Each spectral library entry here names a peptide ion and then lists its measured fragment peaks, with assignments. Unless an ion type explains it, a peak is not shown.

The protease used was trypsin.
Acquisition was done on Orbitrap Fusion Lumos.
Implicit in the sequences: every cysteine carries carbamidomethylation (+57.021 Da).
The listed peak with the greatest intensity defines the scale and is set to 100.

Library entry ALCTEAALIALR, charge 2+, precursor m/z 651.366
133.043 50 imm(C(cam))
157.133 46 a(2)
175.118 18 y(1)
185.128 19 b(2)
234.090 9 internal-CT-CO
244.074 6 internal-CT-H2O
246.128 4 internal-LC-CO
262.086 8 internal-CT
274.122 5 internal-LC
288.203 6 y(2)
302.136 4 internal-TEA
317.160 3 a(3)
345.158 13 b(3)
359.238 23 y(3)
373.118 9 internal-CTE-H2O
391.128 7 internal-CTE
462.164 7 internal-CTEA
472.322 19 y(4)
585.405 29 y(5)
646.292 4 b(6)
656.444 40 y(6)
727.480 86 y(7)
838.521 4 y(8)-H2O
839.496 3 y(8)-NH3
856.523 70 y(8)
957.571 100 y(9)
1117.603 63 y(10)
Match confidence: 99%

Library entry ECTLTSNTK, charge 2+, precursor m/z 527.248
102.055 9 a(1)
129.102 6 y(1)-H2O
130.086 5 y(1)-NH3
133.043 3 imm(C(cam))
147.113 10 y(1)
187.144 15 internal-TL-CO
202.082 3 internal-SN
215.138 8 internal-TL
230.150 5 y(2)-H2O
248.160 18 y(2)
262.085 6 a(2)
272.069 27 b(2)-H2O
290.080 14 b(2)
303.129 6 internal-TSN
345.177 6 y(3)-NH3
362.202 15 y(3)
373.117 24 b(3)-H2O
404.175 7 internal-TSNT
431.222 4 y(4)-H2O
432.208 5 y(4)-NH3
449.235 44 y(4)
532.271 10 y(5)-H2O
533.260 7 y(5)-NH3
550.282 100 y(5)
645.349 8 y(6)-H2O
663.366 38 y(6)
746.401 21 y(7)-H2O
764.414 57 y(7)
Match confidence: 99%

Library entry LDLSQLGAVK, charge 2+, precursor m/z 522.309
129.102 15 y(1)-H2O
130.085 8 y(1)-NH3
147.113 29 y(1)
201.123 62 a(2)
216.097 6 internal-SQ
229.118 70 b(2)
242.150 5 internal-QL
246.181 11 y(2)
316.149 4 internal-DLS
317.216 7 y(3)
329.180 3 internal-LSQ
341.218 5 internal-LGAV
342.201 6 b(3)
374.238 27 y(4)
487.325 30 y(5)
539.283 6 b(5)-H2O
557.296 5 b(5)
598.361 14 y(6)-NH3
615.382 27 y(6)
702.413 100 y(7)
797.481 5 y(8)-H2O
815.496 86 y(8)
930.525 80 y(9)
Match confidence: 99%

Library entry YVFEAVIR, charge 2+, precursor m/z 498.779
120.081 9 imm(F)
136.076 52 imm(Y)
175.119 8 y(1)
185.165 1 internal-VI-CO
213.159 1 internal-VI
219.149 2 internal-VF-CO
235.144 55 a(2)
247.143 1 internal-VF
249.123 5 internal-FE-CO
263.139 13 b(2)
271.176 4 y(2)-NH3
277.117 6 internal-FE
288.202 2 y(2)
348.155 6 internal-FEA
387.270 4 y(3)
447.221 4 internal-VFEA
458.307 26 y(4)
569.341 1 y(5)-H2O
587.351 21 y(5)
717.392 2 y(6)-NH3
734.418 100 y(6)
833.485 12 y(7)
Match confidence: 99%

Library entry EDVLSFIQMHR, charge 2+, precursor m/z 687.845
110.071 1 imm(H)
120.081 2 imm(F)
175.119 13 y(1)
185.165 3 internal-VL-CO
187.108 2 internal-DV-CO
201.123 2 internal-LS
207.112 2 internal-SF-CO
213.159 2 internal-VL
215.102 2 internal-DV
217.081 4 a(2)
227.066 12 b(2)-H2O
235.107 2 internal-SF
242.150 1 internal-IQ
245.076 47 b(2)
295.151 3 y(2)-NH3
300.191 1 internal-VLS
312.178 8 y(2)
316.150 3 a(3)
326.134 7 b(3)-H2O
328.185 1 internal-DVL
330.181 2 internal-LSF-H2O
344.145 25 b(3)
348.192 2 internal-LSF
426.189 3 y(3)-NH3
439.218 2 b(4)-H2O
443.217 11 y(3)
457.229 2 b(4)
526.251 4 b(5)-H2O
544.264 1 b(5)
553.267 2 y(4)-H2O
554.250 3 y(4)-NH3
571.276 23 y(4)
667.333 2 y(5)-NH3
673.320 2 b(6)-H2O
684.360 27 y(5)
814.402 3 y(6)-NH3
831.428 37 y(6)
900.451 4 y(7)-H2O
901.436 7 y(7)-NH3
918.460 100 y(7)
1013.531 1 y(8)-H2O
1014.522 3 y(8)-NH3
1031.544 46 y(8)
1130.610 5 y(9)
Match confidence: 99%